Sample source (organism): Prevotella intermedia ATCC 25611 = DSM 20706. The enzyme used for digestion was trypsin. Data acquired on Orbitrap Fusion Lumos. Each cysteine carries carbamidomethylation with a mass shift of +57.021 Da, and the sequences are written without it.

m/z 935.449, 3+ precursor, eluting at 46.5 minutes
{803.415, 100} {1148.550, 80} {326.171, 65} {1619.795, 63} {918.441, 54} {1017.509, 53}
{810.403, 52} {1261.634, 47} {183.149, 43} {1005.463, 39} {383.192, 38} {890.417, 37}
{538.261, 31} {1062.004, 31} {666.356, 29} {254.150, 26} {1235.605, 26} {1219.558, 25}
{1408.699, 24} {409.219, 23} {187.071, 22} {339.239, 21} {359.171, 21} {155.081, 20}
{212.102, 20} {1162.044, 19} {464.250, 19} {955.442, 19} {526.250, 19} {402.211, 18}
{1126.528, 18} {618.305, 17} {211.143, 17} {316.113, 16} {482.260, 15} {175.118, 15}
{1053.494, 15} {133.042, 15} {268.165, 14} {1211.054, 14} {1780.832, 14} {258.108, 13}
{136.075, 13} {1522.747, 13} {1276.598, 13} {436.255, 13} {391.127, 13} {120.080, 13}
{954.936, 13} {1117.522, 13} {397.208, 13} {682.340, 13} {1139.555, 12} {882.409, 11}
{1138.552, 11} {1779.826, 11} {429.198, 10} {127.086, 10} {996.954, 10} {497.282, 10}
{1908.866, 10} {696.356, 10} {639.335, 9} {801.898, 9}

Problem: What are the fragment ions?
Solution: 175.12: y1 +R | 409.22: y3 +FS | 538.26: y4 +E | 666.36: y5 +K | 803.42: y6 +H | 402.21: y6^2 | 918.44: y7 +D | 1017.51: y8 +V | 1148.55: y9 +M | 1261.63: y10 +L | 1408.70: y11 +F | 1522.75: y12 +N | 1619.80: y13 +P | 810.40: y13^2 | 1779.83: y14 +C | 890.42: y14^2 | 1908.87: y15 +E | 954.94: y15^2 | 1005.46: y16^2 +T | 1062.00: y17^2 +L | 1126.53: y18^2 +E | 1162.04: y19^2 +A | 1219.56: y20^2 +D | 254.15: b3 +VGP | 482.26: b5 +LD | 682.34: b7 +AE | 996.95: y16-NH3^2 | 1053.49: y17-NH3^2 | 1117.52: y18-H2O^2 | 1211.05: y20-NH3^2 | 464.25: b5-H2O | 127.09: internal GP-CO | 155.08: internal GP | 183.15: internal PL-CO | 187.07: internal DA | 211.14: internal PL | 212.10: internal PN | 268.17: internal GPL | 316.11: internal DAE | 326.17: internal PLD | 359.17: internal PNF | 383.19: internal GPLD | 391.13: internal TEC | 397.21: internal PLDA | 429.20: internal LDAE | 526.25: internal PLDAE | 639.34: internal PLDAEL | 120.08: imm F | 133.04: imm C(cam) | 955.44: y15^2 M+1 | 1780.83: y14 M+1

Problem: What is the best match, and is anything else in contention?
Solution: VGPLDAELTECPNFLMVDHKEFSR (prob. 0.99)

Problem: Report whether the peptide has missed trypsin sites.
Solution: Yes: after K20 (1 in all).

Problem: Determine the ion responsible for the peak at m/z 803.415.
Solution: Assignment for m/z 803.415: y6, i.e. the last 6 residues (HKEFSR), charge 1+.

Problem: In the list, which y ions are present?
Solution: y1, y3, y4, y5, y6, y7, y8, y9, y10, y11, y12, y13, y14, y15, y16, y17, y18, y19 and y20.